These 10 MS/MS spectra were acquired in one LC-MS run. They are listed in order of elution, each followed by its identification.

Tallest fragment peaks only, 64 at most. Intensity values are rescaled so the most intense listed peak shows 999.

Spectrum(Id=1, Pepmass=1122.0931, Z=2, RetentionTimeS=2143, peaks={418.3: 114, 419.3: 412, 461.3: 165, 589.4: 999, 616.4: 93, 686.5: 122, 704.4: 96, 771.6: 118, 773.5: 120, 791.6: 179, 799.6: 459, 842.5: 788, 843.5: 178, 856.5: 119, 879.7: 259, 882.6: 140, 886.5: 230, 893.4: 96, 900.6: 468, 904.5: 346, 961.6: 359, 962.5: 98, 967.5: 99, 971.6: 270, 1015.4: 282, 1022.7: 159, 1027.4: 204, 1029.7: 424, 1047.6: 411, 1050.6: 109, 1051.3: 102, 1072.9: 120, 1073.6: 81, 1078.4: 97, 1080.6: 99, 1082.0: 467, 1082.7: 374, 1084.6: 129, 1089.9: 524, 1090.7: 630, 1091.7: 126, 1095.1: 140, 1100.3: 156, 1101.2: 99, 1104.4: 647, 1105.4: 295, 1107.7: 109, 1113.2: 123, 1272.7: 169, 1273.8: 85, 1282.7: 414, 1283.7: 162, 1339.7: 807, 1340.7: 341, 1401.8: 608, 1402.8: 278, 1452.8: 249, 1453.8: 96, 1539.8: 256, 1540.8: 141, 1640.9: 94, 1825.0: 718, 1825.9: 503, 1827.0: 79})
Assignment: [TMTpro]-NPSTSLGPTLEPEEVVNR (confidence 0.99)
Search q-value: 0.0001 | Neutral mass: 2242.172 Da | Order taken from the database: P2-S3, P8-T9, P12-E13, E14-R18
Peak identities:
b1 419.3
y5 616.4
b4-H2O 686.5
b4 704.4
b5-H2O 773.5
b5 791.6
y7 842.5
y7 iso1 843.5
b6-H2O 886.5
b6 904.5
b7 961.6
b7 iso1 962.5
y8 971.6
y9 1084.6
prec-H2O 2+ 1113.2
b10 1272.7
b10 iso1 1273.8
y11 1282.7
y11 iso1 1283.7
y12 1339.7
y12 iso1 1340.7
b11 1401.8
b11 iso1 1402.8
y13 1452.8
y13 iso1 1453.8
y14 1539.8
y14 iso1 1540.8
y15 1640.9
y17 1825.0
y17 iso1 1825.9

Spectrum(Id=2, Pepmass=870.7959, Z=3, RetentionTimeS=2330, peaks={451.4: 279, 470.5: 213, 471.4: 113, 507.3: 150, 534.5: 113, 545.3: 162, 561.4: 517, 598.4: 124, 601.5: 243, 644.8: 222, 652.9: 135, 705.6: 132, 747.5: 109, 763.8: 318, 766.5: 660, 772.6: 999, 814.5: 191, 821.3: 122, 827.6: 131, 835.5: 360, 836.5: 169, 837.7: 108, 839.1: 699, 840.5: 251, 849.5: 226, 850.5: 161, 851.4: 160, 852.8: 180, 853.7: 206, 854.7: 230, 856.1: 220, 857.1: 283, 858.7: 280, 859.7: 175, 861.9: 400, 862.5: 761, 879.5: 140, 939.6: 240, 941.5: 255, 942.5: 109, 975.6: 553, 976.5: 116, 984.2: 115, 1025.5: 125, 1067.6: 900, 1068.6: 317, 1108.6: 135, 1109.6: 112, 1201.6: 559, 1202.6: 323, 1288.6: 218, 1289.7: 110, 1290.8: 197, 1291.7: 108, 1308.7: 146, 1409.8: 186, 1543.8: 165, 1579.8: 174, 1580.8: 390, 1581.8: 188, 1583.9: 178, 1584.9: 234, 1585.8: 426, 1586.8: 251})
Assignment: [TMTpro]-QQPPLAQPSASPYPEAVELQR (confidence 0.90)
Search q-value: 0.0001 | Neutral mass: 2609.366 Da | Order taken from the database: Q1-Q2, P3-A6, P8-A10, P12-Y13, P14-A16, E18-R21
Peak identities:
y4 545.3
b2 561.4
y10 2+ 601.5
y11 2+ 644.8
b10-H2O 2+ 652.9
b11 2+ 705.6
y14 2+ 772.6
b13 2+ 835.5
a5 840.5
b6 939.6
y8 941.5
y8 iso1 942.5
b16 2+ 984.2
y19 2+ 1025.5
b7 1067.6
b7 iso1 1068.6
y10 1201.6
y10 iso1 1202.6
y11 1288.6
y11 iso1 1289.7
b11 1409.8
y14 1543.8

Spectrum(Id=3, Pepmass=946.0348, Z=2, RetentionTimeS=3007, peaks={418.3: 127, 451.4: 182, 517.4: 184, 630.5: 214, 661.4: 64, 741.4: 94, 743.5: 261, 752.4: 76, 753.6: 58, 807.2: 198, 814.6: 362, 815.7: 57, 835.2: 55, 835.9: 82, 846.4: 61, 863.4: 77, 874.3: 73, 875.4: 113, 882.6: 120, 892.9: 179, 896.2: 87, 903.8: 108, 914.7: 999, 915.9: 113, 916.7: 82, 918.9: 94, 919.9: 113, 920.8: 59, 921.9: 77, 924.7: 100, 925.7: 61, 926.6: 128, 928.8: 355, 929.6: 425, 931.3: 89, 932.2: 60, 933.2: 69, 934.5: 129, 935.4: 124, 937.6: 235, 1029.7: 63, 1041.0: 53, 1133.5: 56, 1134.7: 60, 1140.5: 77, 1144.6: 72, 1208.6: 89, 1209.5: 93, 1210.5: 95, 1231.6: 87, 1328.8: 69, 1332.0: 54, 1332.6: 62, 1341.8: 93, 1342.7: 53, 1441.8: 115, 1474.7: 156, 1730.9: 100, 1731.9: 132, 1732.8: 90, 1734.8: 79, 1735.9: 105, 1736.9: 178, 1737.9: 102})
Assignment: [TMTpro]-SQIDDLYSTIK[TMTpro] (confidence 0.90)
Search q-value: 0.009 | Neutral mass: 1890.055 Da | Order taken from the database: S1-D5, L6-Y7, S8-I10
Peak identities:
y1 451.4
y4 752.4
b5-NH3 846.4
b5 863.4
b8-H2O 1208.6
b8-NH3 1209.5

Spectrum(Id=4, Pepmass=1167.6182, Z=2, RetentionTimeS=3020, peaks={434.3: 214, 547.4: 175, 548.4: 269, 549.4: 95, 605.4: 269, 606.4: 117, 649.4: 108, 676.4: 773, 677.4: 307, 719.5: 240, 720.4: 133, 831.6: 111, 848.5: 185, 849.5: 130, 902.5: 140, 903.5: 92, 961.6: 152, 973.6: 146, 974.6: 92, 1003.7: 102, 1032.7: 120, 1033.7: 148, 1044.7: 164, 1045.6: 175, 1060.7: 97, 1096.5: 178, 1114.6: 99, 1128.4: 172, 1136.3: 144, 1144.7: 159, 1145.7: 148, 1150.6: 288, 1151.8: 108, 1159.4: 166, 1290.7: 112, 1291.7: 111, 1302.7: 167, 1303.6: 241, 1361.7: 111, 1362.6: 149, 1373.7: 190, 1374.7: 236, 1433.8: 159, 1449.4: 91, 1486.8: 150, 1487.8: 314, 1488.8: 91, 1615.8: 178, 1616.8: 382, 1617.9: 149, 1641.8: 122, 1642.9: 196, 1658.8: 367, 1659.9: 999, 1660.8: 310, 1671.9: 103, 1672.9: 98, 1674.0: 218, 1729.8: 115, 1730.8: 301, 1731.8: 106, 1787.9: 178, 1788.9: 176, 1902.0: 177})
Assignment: [TMTpro]-ELEPEAAEEALENGPK[TMTpro] (confidence 0.99)
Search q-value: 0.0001 | Neutral mass: 2333.222 Da | Order taken from the database: P4-E5, P15-K16
Peak identities:
b1 434.3
b2 547.4
y2 548.4
y2 iso1 549.4
y3 605.4
y3 iso1 606.4
b3 676.4
b3 iso1 677.4
y4 719.5
y4 iso1 720.4
y5-NH3 831.6
y5 848.5
y5 iso1 849.5
b5 902.5
b5 iso1 903.5
y6 961.6
b6 973.6
b6 iso1 974.6
y7 1032.7
b7 1044.7
y9 1290.7
y9 iso1 1291.7
b9 1302.7
y10 1361.7
b10 1373.7
b11 1486.8
b12 1615.8
y13 1658.8
b13 1729.8
y14 1787.9
y14 iso1 1788.9

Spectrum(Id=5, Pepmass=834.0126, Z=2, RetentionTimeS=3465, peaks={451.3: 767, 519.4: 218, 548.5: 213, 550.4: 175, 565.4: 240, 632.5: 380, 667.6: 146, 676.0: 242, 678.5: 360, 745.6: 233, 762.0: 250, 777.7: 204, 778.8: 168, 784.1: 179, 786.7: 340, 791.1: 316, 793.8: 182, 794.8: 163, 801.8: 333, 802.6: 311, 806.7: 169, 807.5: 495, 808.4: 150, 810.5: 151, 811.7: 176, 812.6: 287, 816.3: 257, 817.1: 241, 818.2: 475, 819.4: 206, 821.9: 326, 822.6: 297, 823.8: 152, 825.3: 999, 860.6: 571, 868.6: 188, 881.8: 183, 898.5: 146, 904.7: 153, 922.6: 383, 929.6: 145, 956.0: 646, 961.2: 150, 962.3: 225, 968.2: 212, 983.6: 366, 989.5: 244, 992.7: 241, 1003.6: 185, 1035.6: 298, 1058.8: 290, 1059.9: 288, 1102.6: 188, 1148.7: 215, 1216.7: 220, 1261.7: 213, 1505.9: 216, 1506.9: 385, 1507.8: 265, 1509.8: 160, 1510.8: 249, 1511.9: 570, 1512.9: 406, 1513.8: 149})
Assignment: [TMTpro]-TLLIDELNK[TMTpro] (confidence 0.99)
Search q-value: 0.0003 | Neutral mass: 1666.011 Da | Order taken from the database: none
Peak identities:
y1 451.3
b2 519.4
y2 565.4
b3 632.5
y3 678.5
b4 745.6
y4 807.5
y4 iso1 808.4
prec-H2O 2+ 825.3
b5 860.6
y5 922.6
b6 989.5
y6 1035.6
b7 1102.6
y7 1148.7
b8 1216.7
y8 1261.7

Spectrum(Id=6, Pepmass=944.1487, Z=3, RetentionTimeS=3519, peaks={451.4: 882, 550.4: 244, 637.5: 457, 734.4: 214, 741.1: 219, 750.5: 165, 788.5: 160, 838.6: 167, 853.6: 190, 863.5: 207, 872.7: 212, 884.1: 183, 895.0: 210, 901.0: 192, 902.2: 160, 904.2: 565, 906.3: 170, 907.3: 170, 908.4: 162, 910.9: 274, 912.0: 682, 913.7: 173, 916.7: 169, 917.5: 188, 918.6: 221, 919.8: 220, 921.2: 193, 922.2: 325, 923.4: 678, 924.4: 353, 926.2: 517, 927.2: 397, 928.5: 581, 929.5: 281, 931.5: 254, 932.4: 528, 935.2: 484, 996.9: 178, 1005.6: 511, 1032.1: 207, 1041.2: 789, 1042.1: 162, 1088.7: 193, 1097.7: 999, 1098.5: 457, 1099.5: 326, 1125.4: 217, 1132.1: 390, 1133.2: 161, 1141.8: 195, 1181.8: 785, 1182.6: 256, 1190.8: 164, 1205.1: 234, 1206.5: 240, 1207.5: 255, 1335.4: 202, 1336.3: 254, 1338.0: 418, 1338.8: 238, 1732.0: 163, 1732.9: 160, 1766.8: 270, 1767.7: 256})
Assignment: [TMTpro]-AGGAGFGTDGDDQEAINEAISVK[TMTpro] (confidence 0.90)
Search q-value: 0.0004 | Neutral mass: 2829.424 Da | Order taken from the database: A1-T8, D9-I16, N17-A19
Peak identities:
y1 451.4
y2 550.4
y3 637.5
y4 750.5
b16 2+ 884.1
b8 923.4
b8 iso1 924.4
b19-H2O 2+ 1032.1
b19 2+ 1041.2
b20-H2O 2+ 1088.7
b20 2+ 1097.7
b21-H2O 2+ 1132.1
b22-H2O 2+ 1181.8
b22 2+ or y21-H2O 2+ 1190.8
b16 1766.8
b16 iso1 1767.7

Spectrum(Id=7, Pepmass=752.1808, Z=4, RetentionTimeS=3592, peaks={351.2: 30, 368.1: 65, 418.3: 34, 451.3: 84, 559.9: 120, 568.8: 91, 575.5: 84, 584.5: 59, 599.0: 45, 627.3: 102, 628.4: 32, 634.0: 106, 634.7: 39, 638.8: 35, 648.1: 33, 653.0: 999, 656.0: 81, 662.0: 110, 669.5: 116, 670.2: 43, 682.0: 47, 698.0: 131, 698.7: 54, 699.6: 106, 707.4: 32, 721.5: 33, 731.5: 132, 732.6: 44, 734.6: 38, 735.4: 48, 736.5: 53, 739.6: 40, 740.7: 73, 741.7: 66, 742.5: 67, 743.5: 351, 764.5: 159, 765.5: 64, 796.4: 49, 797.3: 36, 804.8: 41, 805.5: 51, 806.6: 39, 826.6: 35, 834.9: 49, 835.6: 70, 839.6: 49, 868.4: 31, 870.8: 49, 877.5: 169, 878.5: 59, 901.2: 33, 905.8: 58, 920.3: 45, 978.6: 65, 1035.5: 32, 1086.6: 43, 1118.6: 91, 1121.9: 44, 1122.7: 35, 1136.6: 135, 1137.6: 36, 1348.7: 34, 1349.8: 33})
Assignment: [TMTpro]-HDDPALTLVAGLTSNK[TMTpro]PTDK[TMTpro] (confidence 0.90)
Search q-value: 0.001 | Neutral mass: 3004.694 Da | Order taken from the database: H1-L8, L12-T13, N15-K16, P17-D19
Peak identities:
y1 451.3
b9 2+ 634.0
y6 2+ 656.0
b10 2+ 669.5
b11 2+ 698.0
y7 2+ 699.6
y4 764.5
y4 iso1 765.5
y10 2+ 834.9
y11 2+ 870.8
y12 2+ 920.3

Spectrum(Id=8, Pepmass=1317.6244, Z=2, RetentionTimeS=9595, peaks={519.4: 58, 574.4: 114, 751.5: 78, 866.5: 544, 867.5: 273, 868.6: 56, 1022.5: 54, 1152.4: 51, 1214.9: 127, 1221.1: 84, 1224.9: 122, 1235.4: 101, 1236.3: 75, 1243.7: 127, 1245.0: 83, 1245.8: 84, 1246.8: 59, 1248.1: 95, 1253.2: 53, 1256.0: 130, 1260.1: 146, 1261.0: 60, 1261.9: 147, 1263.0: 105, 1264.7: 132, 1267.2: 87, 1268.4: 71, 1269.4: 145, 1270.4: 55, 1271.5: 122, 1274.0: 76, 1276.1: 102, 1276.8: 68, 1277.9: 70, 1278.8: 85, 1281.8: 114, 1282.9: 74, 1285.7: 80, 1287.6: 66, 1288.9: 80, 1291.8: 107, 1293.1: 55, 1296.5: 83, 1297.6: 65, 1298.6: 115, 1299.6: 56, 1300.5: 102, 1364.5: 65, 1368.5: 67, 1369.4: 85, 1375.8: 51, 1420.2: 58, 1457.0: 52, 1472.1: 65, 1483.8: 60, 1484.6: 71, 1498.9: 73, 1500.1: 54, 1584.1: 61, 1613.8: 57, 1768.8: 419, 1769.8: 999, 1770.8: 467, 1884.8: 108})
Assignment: [TMTpro]-EFGIDPQNMFEFWDWVGGR (confidence 0.90)
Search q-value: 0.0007 | Neutral mass: 2633.234 Da | Order taken from the database: E1-I4, P6-M9, F12-D14, W15-R19
Peak identities:
y5 574.4
b4 751.5
b5 866.5
b5 iso1 867.5
y8 1022.5
y10 1298.6
y10 iso1 1299.6
b10 1483.8
y14 1768.8

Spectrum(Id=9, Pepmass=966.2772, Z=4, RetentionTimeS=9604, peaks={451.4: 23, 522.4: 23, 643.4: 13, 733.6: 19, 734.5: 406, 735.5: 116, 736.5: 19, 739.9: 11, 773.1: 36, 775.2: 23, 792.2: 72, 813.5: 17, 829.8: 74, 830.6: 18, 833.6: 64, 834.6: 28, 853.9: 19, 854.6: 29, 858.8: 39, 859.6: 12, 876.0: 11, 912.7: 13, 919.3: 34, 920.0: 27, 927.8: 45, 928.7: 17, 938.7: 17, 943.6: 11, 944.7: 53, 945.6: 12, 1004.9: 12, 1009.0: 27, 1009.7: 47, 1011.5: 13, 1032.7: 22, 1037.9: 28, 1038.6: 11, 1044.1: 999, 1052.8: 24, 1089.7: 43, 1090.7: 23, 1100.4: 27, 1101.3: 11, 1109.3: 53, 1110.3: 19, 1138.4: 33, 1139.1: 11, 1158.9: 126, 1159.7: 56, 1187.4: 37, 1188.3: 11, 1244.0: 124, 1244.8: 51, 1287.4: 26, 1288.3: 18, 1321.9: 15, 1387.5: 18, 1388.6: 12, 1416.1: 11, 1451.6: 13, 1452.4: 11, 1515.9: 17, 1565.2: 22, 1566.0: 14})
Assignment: [TMTpro]-ASLDRPFTNLESAFYSIVGLSSLGAQVPDAK[TMTpro] (confidence 0.99)
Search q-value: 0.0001 | Neutral mass: 3861.080 Da | Order taken from the database: A1-E11, S12-Y15, S22-L23, A25-Q26, P28-D29
Peak identities:
y1 451.4
y2 522.4
y4 734.5
y4 iso1 735.5
b11 2+ 775.2
y5 833.6
y5 iso1 834.6
b15 2+ 1009.0
y7 1032.7
b16 2+ 1052.8
y8 1089.7
y8 iso1 1090.7
b17-H2O 2+ 1100.4
b17 2+ 1109.3
b18 2+ 1158.9
b19 2+ 1187.4
b20 2+ 1244.0
b21 2+ 1287.4
b27 2+ 1565.2

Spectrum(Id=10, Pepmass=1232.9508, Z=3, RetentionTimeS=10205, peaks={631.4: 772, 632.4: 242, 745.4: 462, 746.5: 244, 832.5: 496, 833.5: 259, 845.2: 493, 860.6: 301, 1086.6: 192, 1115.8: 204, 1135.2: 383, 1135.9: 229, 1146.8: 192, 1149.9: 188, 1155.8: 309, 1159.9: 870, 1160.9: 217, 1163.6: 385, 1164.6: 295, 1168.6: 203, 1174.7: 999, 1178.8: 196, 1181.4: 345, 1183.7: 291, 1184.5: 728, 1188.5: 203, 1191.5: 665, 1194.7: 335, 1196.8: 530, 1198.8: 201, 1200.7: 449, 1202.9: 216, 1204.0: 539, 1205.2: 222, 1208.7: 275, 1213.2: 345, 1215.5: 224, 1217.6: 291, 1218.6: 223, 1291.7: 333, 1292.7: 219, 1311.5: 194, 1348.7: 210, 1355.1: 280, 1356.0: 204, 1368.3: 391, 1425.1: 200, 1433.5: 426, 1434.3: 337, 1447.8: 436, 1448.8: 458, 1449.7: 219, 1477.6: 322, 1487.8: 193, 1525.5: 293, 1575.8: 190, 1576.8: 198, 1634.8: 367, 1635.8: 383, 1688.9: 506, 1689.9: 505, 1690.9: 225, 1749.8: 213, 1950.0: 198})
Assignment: [TMTpro]-QLLSNPEMMVQIMENPFVQSMLSNPDLMR (confidence 0.90)
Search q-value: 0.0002 | Neutral mass: 3695.831 Da | Order taken from the database: Q1-N5, P6-E7, M13-N15, P16-V18, M21-L22, P25-R29
Peak identities:
y5 631.4
y5 iso1 632.4
y6 745.4
y7 832.5
y7 iso1 833.5
b5 860.6
b7 1086.6
y10 1163.6
y10 iso1 1164.6
b18-H2O 2+ 1194.7
b18 2+ 1204.0
b8 1217.6
b8 iso1 1218.6
y11 1291.7
y11 iso1 1292.7
b20 2+ 1311.5
b9 1348.7
b22 2+ 1433.5
b10 1447.8
b10 iso1 1448.8
b11 1575.8
b11 iso1 1576.8
y14 1634.8
y14 iso1 1635.8
b12 1688.9
b12 iso1 1689.9

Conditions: The analysed material came from Homo sapiens. Sample details: strain: HEK293T; material: cultured cells; extract: AHA-labelled newly synthesized proteins, streptavidin enrichment. Digestion of the proteins employed trypsin. Instrument = Orbitrap Fusion Lumos; fragmentation = CID. MS2 resolution: low (0.5 m/z tolerance).